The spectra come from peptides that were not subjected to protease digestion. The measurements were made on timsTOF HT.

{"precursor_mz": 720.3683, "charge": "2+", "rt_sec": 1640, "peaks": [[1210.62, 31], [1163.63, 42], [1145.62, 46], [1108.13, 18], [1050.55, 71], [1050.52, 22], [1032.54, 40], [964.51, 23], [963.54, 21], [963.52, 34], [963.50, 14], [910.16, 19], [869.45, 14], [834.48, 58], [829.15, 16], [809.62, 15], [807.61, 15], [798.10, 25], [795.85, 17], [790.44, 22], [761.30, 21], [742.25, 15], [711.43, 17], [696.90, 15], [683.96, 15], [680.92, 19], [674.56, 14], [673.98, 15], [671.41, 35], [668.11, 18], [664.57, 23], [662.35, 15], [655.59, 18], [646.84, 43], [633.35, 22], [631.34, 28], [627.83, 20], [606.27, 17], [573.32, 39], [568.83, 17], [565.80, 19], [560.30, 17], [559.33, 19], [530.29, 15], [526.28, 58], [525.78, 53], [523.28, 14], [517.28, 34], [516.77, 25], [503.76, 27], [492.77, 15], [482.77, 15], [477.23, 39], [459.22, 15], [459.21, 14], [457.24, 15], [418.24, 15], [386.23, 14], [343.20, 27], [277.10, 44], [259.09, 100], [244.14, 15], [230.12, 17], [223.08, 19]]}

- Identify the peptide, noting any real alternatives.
  - TQIKSLYESIEE - 0.99

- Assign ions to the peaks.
  m/z 259.09: y2-H2O
m/z 1050.55: b9
m/z 834.48: b7
m/z 525.78: b9++
m/z 1145.62: b10-H2O
m/z 277.10: y2
m/z 646.84: b11++
m/z 1163.63: b10
m/z 1032.54: b9-H2O
m/z 573.32: b10-H2O++
m/z 477.23: y4
m/z 671.41: b6
m/z 963.52: b8
m/z 1210.62: y10
m/z 343.20: b3
m/z 516.77: b9-H2O++
m/z 606.27: y5
m/z 230.12: b2
m/z 459.21: y4-H2O

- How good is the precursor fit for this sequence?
  theoretical_mz=720.3668; error=+2.0 ppm.

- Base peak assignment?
  What appears at m/z 259.09 is y2-H2O, namely the last 2 residues (EE), charge 1+ after loss of water.

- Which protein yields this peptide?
  Long-chain-fatty-acid--CoA ligase 5 (Acsl5, Q8JZR0), residues 672 to 683.